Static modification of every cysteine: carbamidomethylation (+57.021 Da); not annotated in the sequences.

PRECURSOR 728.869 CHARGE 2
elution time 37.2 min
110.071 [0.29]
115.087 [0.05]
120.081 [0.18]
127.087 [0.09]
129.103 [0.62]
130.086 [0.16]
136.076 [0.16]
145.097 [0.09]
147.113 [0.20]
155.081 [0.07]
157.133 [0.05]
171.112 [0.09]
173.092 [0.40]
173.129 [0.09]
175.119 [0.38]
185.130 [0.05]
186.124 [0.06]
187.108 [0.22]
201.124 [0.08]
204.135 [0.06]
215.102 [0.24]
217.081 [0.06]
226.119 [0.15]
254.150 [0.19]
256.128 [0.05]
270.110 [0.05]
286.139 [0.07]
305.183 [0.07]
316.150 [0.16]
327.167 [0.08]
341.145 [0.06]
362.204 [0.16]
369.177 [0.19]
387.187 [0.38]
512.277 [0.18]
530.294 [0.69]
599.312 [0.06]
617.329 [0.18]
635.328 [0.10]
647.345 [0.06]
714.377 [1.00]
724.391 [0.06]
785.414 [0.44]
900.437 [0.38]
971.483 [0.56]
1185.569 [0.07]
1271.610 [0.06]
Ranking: {"ATVDVADAPSPAGTGK": 0.99}
Modified residues: none; Elemental formula: C61H101N17O24; Explained intensity: 81%; Bond coverage: 13 of 15; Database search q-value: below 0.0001; Protein: Histone H2A (DPMN_026831, A0A9D4LTB6); Location: 163-178; Species: Dreissena polymorpha; Precursor neutral mass: 1455.723 Da; Residues whose order the peaks leave open: A1-T2, P11-A12
Fragment annotation: 147.113 [y1]; 204.135 [y2]; 305.183 [y3]; 362.204 [y4]; 530.294 [y6]; 617.329 [y7]; 714.377 [y8]; 785.414 [y9]; 900.437 [y10]; 971.483 [y11]; 1185.569 [y13]; 173.092 [b2]; 387.187 [b4]; 129.103 [y1-H2O]; 130.086 [y1-NH3]; 186.124 [y2-H2O]; 187.108 [y2-NH3]; 512.277 [y6-H2O]; 599.312 [y7-H2O]; 155.081 [b2-H2O]; 254.150 [b3-H2O]; 369.177 [b4-H2O]; 145.097 [a2]; 171.112 [VA internal]; 173.129 [TV-CO internal]; 201.124 [TV internal]; 215.102 [VD internal]; 226.119 [PAG internal]; 256.128 [APS internal]; 286.139 [DVA internal]; 316.150 [TVD internal]; 327.167 [PAGT internal]

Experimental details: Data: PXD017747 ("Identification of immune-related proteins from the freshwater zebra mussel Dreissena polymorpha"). The sample is from Dreissena polymorpha. Proteins were cut into peptides with trypsin. Instrument | Q Exactive HF.